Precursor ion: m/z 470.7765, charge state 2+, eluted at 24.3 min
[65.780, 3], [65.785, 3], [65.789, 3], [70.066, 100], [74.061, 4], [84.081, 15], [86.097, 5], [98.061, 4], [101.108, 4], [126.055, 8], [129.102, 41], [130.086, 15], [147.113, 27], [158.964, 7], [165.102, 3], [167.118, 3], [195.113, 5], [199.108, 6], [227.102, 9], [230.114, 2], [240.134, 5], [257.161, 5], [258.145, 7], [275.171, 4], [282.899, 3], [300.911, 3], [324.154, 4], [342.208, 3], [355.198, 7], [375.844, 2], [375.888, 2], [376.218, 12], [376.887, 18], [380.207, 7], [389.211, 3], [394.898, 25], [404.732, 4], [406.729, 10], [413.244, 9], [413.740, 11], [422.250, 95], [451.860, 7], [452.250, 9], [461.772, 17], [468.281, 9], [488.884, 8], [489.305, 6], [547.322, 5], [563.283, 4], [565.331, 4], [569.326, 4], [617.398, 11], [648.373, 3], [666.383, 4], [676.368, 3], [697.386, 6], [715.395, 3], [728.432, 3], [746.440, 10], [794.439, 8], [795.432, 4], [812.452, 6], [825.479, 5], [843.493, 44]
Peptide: PPEKITQK, confident, 99%
PTMs: none | Precursor mass error: -0.5 ppm | Backbone bonds with an ion: 7 of 7 | Precursor neutral mass: 939.538 Da | Termini: one end was not made by the enzyme | Order not fixed by the main ion series: none
Peak identities: 147.113 = y1; 275.171 = y2; 376.218 = y3; 489.305 = y4; 617.398 = y5; 746.440 = y6; 843.493 = y7; 422.250 = y7²⁺; 195.113 = b2; 324.154 = b3; 452.250 = b4; 565.331 = b5; 666.383 = b6; 794.439 = b7; 129.102 = y1-H2O; 130.086 = y1-NH3; 257.161 = y2-H2O; 258.145 = y2-NH3; 728.432 = y6-H2O; 825.479 = y7-H2O; 413.244 = y7-H2O²⁺; 413.740 = y7-NH3²⁺; 547.322 = b5-H2O; 648.373 = b6-H2O; 389.211 = b7-NH3²⁺; 167.118 = a2; 461.772 = p-H2O²⁺; 199.108 = PE-CO internal; 227.102 = PE internal; 230.114 = TQ internal; 355.198 = PEK internal; 468.281 = PEKI internal; 569.326 = PEKIT internal; 697.386 = PEKITQ internal; 70.066 = P immonium; 74.061 = T immonium; 84.081 = K-NH3 immonium; 86.097 = L/I immonium; 101.108 = K immonium

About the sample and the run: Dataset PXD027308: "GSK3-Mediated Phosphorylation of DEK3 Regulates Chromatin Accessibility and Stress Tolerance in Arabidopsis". The analysed material came from Arabidopsis thaliana. Experimental condition: material: seedling nuclei; time: 10 days old; genotype: DEK3 T313D-GFP (phospho-mimic); treatment: GFP immunoprecipitation; extract: anti-GFP pull-down of cross-linked nuclear extract. Enzyme: trypsin. Acquired on Q Exactive with HCD.